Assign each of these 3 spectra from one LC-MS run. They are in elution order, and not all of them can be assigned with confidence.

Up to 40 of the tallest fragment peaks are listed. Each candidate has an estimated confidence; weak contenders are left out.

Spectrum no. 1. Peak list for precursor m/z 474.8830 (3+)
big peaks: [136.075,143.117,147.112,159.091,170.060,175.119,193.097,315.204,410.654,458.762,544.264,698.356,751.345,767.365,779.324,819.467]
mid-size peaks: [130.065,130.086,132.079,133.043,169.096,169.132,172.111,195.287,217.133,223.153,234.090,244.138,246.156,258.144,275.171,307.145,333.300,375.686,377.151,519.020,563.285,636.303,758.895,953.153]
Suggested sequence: unassigned
Precursor neutral mass: 1421.627 Da

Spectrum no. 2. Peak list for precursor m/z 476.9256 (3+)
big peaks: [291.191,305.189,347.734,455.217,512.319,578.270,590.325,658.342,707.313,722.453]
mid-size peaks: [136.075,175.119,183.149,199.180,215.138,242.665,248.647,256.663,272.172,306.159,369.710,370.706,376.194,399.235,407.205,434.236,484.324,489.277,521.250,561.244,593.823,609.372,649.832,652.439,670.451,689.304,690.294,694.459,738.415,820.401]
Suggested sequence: IERLPLEGNTMR
Estimated confidence: 0.99
Formula: C60H105N19O19S
Explained intensity: 66%
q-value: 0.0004
Precursor neutral mass: 1427.755 Da
Order not fixed by the main ion series: none
Explained peaks:
175.119,y1
215.138,a2
256.663,b4(2+)
305.189,b5(2+)
306.159,y2
399.235,b3
407.205,y3
484.324,a4
512.319,b4
521.250,y4
561.244,y5-NH3
578.270,y5
593.823,y10(2+)
609.372,b5
649.832,y11-NH3(2+)
658.342,y11(2+)
689.304,y6-H2O
690.294,y6-NH3
694.459,a6
707.313,y6
722.453,b6
820.401,y7

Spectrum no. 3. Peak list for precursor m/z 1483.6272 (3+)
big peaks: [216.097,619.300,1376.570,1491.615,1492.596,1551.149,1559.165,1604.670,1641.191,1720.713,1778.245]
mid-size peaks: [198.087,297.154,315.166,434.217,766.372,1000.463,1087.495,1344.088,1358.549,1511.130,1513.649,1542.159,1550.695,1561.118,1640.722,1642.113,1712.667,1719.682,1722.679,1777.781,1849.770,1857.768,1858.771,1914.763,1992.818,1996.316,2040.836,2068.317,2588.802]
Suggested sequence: NTVGSYNC[Carbamidomethyl]LC[Carbamidomethyl]YPGFELTHNNDC[Carbamidomethyl]LDIDEC[Carbamidomethyl]SSFFGQVC[Carbamidomethyl]R
Estimated confidence: 0.90
Formula: C187H274N52O65S5
Explained intensity: 59%
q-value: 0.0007
Precursor neutral mass: 4447.860 Da
Order not fixed by the main ion series: N1-T2, G4-L9, P12-E15, L16-D21, C22-L23, E27-C28, S30-F31, G33-Q34, V35-R37
Explained peaks:
198.087,b2-H2O
216.097,b2
297.154,b3-H2O
315.166,b3
434.217,y3
619.300,y5
766.372,y6
1000.463,y8
1087.495,y9
1344.088,y22(2+)
1358.549,y11-H2O
1376.570,y11
1491.615,y12
1559.165,y26(2+)
1604.670,y13
1640.722,y27(2+)
1719.682,y14
1720.713,y28(2+)
1857.768,b16-H2O
1858.771,b16-NH3
1992.818,y16

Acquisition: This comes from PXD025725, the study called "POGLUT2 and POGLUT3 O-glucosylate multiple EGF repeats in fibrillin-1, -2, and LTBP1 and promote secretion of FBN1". Origin (species): Homo sapiens. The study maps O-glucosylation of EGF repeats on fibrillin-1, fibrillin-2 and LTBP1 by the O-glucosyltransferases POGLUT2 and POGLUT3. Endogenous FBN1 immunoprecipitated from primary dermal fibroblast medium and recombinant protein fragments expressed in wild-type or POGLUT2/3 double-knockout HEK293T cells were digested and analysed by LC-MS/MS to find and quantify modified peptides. The sample: strain: HEK293T; material: recombinant protein purified from conditioned medium; genotype: wild type; protein: FBN2 C-terminal fragment. Enzyme: trypsin. Data were collected with HCD fragmentation on Q Exactive.